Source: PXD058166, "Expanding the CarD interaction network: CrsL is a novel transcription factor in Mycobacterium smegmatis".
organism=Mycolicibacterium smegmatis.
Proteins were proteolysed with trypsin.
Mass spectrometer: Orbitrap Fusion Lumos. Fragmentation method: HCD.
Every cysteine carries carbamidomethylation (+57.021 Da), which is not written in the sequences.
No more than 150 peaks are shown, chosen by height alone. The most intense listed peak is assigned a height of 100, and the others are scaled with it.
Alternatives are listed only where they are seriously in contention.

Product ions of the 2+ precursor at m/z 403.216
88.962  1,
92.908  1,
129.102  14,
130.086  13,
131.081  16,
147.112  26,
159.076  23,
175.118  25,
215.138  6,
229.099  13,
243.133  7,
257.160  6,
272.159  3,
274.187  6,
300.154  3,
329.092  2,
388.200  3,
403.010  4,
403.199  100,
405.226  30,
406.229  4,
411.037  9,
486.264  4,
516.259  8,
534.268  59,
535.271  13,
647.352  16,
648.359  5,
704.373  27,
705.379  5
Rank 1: TGLEMVR (0.99)
Matched intensity: 59%
Bonds covered: 6 of 6
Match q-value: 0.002
Precursor neutral mass: 804.417 Da
Order not fixed by the main ion series: none
Interpreted peaks:
ion	m/z
a2	131.081
b2	159.076
y1	175.118
LE-CO internal	215.138
LE internal	243.133
y2-NH3	257.160
b3	272.159
y2	274.187
GLE internal	300.154
y3-NH3	388.200
y3	405.226
y3 iso1	406.229
y4-H2O	516.259
y4	534.268
y4 iso1	535.271
y5	647.352
y5 iso1	648.359
y6	704.373
y6 iso1	705.379